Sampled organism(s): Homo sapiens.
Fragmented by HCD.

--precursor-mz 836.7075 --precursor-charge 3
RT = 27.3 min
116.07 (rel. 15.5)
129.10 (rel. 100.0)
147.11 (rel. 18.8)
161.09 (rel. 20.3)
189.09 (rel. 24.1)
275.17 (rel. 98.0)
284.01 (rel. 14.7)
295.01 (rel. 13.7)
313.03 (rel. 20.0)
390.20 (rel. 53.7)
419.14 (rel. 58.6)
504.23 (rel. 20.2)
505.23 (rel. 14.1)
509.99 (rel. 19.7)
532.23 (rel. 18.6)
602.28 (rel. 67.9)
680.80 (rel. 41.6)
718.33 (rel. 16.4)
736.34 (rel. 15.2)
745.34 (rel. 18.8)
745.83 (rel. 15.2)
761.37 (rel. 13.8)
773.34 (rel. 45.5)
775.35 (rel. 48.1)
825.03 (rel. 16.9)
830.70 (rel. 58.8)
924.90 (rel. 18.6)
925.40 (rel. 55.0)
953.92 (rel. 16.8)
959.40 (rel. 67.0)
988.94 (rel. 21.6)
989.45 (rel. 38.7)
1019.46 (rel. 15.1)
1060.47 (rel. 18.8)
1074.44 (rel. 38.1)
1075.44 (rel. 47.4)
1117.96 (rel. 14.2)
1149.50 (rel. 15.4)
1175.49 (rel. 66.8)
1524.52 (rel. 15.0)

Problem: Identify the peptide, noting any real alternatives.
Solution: STDDLKTEEEGKTDGEGNPDDGAK - 99%

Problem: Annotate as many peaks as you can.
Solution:
147.11 → y1
275.17 → y3
390.20 → y4
505.23 → y5
602.28 → y6
773.34 → y8
959.40 → y10
1074.44 → y11
1175.49 → y12
680.80 → y14(2+)
924.90 → y18(2+)
988.94 → y19(2+)
189.09 → b2
419.14 → b4
532.23 → b5
761.37 → b7
1019.46 → b9
775.35 → b14(2+)
953.92 → b18(2+)
129.10 → y1-H2O
161.09 → a2
504.23 → a5
830.70 → parent-H2O(3+)
989.45 → y19(2+) isotope
1075.44 → y11 isotope

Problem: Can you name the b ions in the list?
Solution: b2, b4, b5, b7, b9, b14 and b18.

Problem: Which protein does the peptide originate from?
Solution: Sodium channel regulatory subunit beta-2 (SCN2B, O60939), residues 192 to 215.

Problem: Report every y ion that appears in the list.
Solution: y1, y3, y4, y5, y6, y8, y10, y11, y12, y14, y18 and y19.

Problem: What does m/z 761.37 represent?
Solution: It is b7 at m/z 761.37: the first 7 residues (STDDLKT), charge 1+.